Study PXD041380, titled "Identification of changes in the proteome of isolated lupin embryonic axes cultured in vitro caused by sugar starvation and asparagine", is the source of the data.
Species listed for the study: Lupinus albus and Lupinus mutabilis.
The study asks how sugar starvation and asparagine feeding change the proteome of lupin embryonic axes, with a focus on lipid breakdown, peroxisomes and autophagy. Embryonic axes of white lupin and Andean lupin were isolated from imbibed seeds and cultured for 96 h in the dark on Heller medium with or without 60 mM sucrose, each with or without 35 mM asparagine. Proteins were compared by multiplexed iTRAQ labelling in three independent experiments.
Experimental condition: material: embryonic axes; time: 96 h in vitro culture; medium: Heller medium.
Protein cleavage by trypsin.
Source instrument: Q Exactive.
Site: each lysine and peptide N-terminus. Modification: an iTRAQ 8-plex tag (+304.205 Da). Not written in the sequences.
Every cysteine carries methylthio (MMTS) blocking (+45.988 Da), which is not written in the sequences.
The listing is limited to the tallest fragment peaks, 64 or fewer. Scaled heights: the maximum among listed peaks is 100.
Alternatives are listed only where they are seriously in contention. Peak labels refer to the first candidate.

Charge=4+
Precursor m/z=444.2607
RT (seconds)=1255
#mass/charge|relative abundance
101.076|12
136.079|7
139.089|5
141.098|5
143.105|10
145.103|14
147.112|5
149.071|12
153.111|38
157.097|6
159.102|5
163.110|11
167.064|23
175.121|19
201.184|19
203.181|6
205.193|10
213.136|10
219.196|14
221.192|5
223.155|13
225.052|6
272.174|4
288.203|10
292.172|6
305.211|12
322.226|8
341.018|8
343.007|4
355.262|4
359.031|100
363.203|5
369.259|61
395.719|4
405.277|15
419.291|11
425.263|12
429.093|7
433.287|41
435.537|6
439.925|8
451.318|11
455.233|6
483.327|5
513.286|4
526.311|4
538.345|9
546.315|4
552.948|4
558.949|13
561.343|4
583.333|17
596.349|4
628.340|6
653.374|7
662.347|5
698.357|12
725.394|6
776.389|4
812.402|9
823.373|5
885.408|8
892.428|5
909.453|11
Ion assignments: y1+ 175.121, y2+ 288.203, y3+ 425.263, y3++ 213.136, y4+ 526.311, y5+ 583.333, y5++ 292.172, y6+ 698.357, y7+ 812.402, y8+ 909.453, y8++ 455.233, b1++ 369.259, b2++ 433.287, b5++ 596.349, y8-NH3+ 892.428, tag ion 305.211
Proposed peptide: KQPNDGTHIR
Probability: 99%
Calculated monoisotopic mass: 1773.0107 Da | Explained intensity: 32% | Backbone bonds with an ion: 9 of 9 | Residues the ladder does not order: none